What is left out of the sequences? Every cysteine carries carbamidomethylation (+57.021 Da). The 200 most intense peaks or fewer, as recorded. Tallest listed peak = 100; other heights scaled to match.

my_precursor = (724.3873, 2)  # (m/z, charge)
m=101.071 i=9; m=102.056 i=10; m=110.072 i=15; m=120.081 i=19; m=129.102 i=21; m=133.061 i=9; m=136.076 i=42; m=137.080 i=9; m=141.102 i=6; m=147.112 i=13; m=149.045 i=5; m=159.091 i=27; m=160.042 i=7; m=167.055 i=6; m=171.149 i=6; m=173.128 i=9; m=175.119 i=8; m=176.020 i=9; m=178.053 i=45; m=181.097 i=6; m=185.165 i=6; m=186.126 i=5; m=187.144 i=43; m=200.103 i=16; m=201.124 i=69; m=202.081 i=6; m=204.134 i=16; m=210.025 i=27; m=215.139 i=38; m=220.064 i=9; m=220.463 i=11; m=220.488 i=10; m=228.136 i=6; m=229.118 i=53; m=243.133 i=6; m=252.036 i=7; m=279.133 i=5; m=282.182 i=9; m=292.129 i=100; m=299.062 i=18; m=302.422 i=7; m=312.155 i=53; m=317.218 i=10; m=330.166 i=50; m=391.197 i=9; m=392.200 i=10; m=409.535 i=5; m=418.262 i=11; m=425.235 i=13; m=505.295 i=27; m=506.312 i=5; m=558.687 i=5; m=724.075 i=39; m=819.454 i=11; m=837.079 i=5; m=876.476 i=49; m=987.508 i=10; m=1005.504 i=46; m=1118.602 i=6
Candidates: {"DITLEGGSGISTLGK": "99%"}
Mods: none; Molecular formula: C61H106N16O24; Theoretical neutral mass: 1446.7566 Da; Intensity explained: 46%; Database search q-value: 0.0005; Measured neutral mass: 1446.760 Da; Residues whose order the peaks leave open: D1-I2, L4-E5, G7-I10
Peaks accounted for:
m/z 147.11: y1+
m/z 204.13: y2+
m/z 317.22: y3+
m/z 418.26: y4+
m/z 505.30: y5+
m/z 819.45: y9+
m/z 876.48: y10+
m/z 1118.60: y12+
m/z 229.12: b2+
m/z 330.17: b3+
m/z 129.10: y1-H2O+
m/z 987.51: y11-H2O+
m/z 312.16: b3-H2O+
m/z 425.24: b4-H2O+
m/z 201.12: a2+
m/z 187.14: int. IT-CO
m/z 202.08: int. GGS
m/z 215.14: int. IT
m/z 243.13: int. LE
m/z 102.06: immonium E

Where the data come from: enzyme=trypsin. The mass spectrometer was Orbitrap Fusion. Charge deconvolution was applied to those fragments whose charge was readable.